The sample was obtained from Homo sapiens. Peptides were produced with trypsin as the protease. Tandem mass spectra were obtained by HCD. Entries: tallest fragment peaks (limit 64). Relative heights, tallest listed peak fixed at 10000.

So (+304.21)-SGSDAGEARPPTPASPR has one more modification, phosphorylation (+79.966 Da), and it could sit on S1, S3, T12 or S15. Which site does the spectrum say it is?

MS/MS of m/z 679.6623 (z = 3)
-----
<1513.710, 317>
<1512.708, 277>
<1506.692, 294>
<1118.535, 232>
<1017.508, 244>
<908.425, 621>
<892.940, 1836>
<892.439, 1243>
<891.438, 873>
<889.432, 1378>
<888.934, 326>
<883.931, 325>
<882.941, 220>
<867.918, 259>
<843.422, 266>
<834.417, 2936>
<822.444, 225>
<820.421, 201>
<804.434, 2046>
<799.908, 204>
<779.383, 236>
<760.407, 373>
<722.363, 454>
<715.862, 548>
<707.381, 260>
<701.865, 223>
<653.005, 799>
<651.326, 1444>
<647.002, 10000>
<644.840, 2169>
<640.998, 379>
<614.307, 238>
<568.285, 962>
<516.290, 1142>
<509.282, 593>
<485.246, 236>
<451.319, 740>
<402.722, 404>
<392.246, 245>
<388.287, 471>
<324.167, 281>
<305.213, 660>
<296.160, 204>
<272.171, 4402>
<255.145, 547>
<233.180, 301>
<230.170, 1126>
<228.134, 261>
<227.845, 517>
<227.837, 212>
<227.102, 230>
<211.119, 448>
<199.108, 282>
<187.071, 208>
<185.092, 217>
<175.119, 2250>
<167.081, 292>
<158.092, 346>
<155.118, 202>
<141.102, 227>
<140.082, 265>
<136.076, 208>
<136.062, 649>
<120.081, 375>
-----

S15 accounts for b12++ at 715.862 and b14++ at 799.908, which T12 cannot do. b9++ at 568.285, b4 at 651.326 and b7 at 908.425: consistent with S15, not with S3. There is a fit between b9++ at 568.285, b4 at 651.326 and b7 at 908.425 and S15, and none between b9++ at 568.285, b4 at 651.326 and b7 at 908.425 and S1. S15 carries the modification: (+304.21)-SGSDAGEARPPTPAS(+79.97)PR.

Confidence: very strong
Interpreted peaks: 158.092 y1-NH3; 175.119 y1; 187.071 int(DA); 199.108 int(PT); 255.145 y2-NH3; 272.171 y2; 296.160 int(PPT); 305.213 whole tag; 392.246 b1; 402.722 y8-H3PO4++; 509.282 y5-H3PO4; 516.290 y10-H3PO4++; 568.285 b9++; 644.840 y13-H3PO4++; 647.002 precursor-H3PO4+++; 651.326 b4; 707.381 y7-H3PO4; 715.862 b12++; 722.363 b5; 779.383 b6; 799.908 b14++; 804.434 y8-H3PO4; 834.417 b15-H3PO4++; 882.941 b16-H3PO4++; 908.425 b7; 1118.535 b9-NH3